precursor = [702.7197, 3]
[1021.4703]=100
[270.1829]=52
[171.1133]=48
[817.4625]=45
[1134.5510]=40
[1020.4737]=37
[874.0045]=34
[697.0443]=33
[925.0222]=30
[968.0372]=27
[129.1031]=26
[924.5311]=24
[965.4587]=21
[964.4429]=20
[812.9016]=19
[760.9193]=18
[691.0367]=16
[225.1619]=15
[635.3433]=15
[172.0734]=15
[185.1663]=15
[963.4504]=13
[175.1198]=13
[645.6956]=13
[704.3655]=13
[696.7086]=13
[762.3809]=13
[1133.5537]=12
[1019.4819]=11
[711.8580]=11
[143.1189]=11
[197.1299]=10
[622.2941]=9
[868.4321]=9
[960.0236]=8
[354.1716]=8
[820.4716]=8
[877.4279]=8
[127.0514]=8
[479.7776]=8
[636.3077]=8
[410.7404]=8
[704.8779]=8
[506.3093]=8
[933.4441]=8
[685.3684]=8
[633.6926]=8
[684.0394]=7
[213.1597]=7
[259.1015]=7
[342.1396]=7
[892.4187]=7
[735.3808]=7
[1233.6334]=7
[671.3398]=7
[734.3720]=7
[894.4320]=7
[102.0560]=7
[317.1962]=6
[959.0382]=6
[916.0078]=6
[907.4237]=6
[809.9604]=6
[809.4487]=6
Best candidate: GNSTILLRGESGTGKELFAR (near certain)
Modifications: none; Chemical formula: C90H152N28O30; Calculated monoisotopic mass: 2105.1229 Da; Error: +6.8 ppm; Intensity explained: 32%; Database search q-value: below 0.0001; From protein: HTH-type transcriptional regulatory protein TyrR (DEACI_0614, A0A8S0W1V2); Neutral mass: 2105.137 Da
Annotated peaks: 102.0560 -> immonium E | 172.0734 -> b_2+ | 175.1198 -> y_1+ | 259.1015 -> b_3+ | 342.1396 -> b_4-H2O+ | 410.7404 -> y_7++ | 506.3093 -> y_4+ | 635.3433 -> y_5+ | 645.6956 -> y_18+++ | 696.7086 -> parent-H2O+++ | 697.0443 -> parent-NH3+++ | 704.3655 -> y_13++ | 760.9193 -> y_14++ | 817.4625 -> y_15++ | 820.4716 -> y_7+ | 874.0045 -> y_16++ | 916.0078 -> y_17-NH3++ | 924.5311 -> y_17++ | 959.0382 -> y_18-H2O++ | 968.0372 -> y_18++ | 1233.6334 -> y_12-H2O+

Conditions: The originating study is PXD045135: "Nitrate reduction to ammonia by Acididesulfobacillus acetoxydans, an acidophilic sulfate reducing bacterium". The sample under study is from Acididesulfobacillus acetoxydans. Sample conditions: strain: DSM 29876; material: cells; medium: anoxic basal medium with glycerol and yeast extract; time: mid-exponential phase; treatment: sulfate as electron acceptor (20 mM sulfate). Protease for the digest: trypsin. The peptide ions were fragmented by HCD; the mass spectrometer was Orbitrap Exploris 480.